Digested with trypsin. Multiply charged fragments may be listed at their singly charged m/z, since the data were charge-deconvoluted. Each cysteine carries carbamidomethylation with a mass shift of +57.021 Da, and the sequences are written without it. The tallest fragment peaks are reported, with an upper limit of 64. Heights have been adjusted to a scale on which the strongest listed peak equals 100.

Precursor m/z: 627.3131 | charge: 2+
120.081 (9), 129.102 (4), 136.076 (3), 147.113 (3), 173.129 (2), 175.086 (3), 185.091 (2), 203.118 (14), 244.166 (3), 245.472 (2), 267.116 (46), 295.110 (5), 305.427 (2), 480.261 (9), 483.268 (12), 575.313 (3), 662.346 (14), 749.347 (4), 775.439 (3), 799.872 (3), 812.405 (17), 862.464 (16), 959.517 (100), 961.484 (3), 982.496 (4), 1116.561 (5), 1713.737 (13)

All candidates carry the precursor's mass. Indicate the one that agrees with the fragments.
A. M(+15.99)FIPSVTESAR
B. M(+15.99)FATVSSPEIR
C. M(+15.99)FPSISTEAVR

Pick C, M(+15.99)FPSISTEAVR. Matched b and y ions by option: 4 for A, 3 for B and 7 for C.

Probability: 99%
Fragment assignments:
120.081 immonium F
185.091 internal PS
267.116 a2
295.110 b2
480.261 y9++
575.313 y5
662.346 y6
775.439 y7
862.464 y8
959.517 y9